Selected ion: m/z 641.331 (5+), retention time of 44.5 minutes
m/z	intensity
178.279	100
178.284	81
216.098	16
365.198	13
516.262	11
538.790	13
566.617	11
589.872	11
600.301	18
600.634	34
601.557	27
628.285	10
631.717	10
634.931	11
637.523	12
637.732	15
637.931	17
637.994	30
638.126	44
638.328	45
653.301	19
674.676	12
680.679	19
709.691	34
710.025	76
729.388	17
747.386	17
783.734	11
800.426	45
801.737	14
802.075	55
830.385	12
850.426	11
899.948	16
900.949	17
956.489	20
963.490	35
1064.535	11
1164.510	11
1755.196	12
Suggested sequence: KINSTNAAYLSQLTDGVHLHTLTAPDEHR
Certainty: strong
Molecular formula: C138H220N42O46; Calculated monoisotopic mass: 3201.6167 Da; Intensity explained: 56%; Backbone bonds with an ion: 9 of 28; Protein match: Transcription repressor NadR (nadR, P39667); Residues: 135-163; Protein's organism: Bacillus subtilis; Order taken from the database: K1-A7, D15-A24, P25-R29
What each peak is: 365.198 (b7++); 538.790 (b10++); 566.617 (y15+++); 600.301 (y16+++); 600.634 (y16+++ isotope); 637.732 (precursor-H2O^5); 637.931 (precursor-NH3^5); 637.994 (y17+++); 638.126 (precursor-NH3^5 isotope); 638.328 (precursor-NH3^5 2nd isotope); 653.301 (y5+); 680.679 (y18+++); 709.691 (y19+++); 710.025 (y19+++ isotope); 729.388 (b7+); 747.386 (y20+++); 800.426 (b8+); 801.737 (y21+++); 899.948 (y16++); 956.489 (y17++); 963.490 (b9+)

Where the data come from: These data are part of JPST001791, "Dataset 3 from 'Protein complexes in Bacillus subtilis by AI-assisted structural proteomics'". Sample organism: Bacillus subtilis subsp. subtilis str. 168. Experimental condition: strain: 168; material: cells, soluble proteome; treatment: in-cell crosslinking with DSSO; extract: crosslinked peptides enriched by cation exchange and size exclusion chromatography. Proteolysis was carried out with trypsin. The spectra were recorded on Orbitrap Fusion Lumos.